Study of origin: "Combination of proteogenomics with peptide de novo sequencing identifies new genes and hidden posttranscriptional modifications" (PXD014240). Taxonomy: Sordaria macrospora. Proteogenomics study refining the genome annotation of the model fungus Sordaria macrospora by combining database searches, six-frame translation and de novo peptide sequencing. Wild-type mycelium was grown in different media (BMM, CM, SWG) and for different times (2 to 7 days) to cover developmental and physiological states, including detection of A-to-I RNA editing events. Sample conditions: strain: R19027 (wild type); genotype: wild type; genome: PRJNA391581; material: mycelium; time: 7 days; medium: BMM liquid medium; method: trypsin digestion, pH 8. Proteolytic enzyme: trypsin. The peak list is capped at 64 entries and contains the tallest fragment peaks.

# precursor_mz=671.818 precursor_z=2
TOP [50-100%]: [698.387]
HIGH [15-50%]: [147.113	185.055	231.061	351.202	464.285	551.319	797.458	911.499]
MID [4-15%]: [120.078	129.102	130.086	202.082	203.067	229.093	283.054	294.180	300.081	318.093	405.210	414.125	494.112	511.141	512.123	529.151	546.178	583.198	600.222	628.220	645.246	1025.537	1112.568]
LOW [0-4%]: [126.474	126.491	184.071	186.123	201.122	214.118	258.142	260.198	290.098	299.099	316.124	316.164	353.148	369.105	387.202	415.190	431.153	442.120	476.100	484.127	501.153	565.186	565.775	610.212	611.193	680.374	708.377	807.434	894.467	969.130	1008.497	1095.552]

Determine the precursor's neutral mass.
First m/z − 1.00728, then × 2: 1341.621 Da.

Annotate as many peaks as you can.
- 147.113: y1
- 294.180: y2
- 351.202: y3
- 464.285: y4
- 551.319: y5
- 698.387: y6
- 797.458: y7
- 911.499: y8
- 1025.537: y9
- 1112.568: y10
- 231.061: b2
- 318.093: b3
- 546.178: b5
- 645.246: b6
- 129.102: y1-H2O
- 130.086: y1-NH3
- 680.374: y6-H2O
- 894.467: y8-NH3
- 1095.552: y10-NH3
- 300.081: b3-H2O
- 414.125: b4-H2O
- 529.151: b5-NH3
- 628.220: b6-NH3
- 203.067: a2
- 290.098: a3
- 184.071: int. SN-H2O
- 186.123: int. NV-CO
- 201.122: int. SI
- 202.082: int. SN
- 214.118: int. NV
- 229.093: int. NN
- 316.124: int. SNN
- 405.210: int. FSIG
- 415.190: int. SNNV
- 431.153: int. DSNN
- 120.078: imm F

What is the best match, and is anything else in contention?
DDSNNVFSIGFK (confidence 0.99)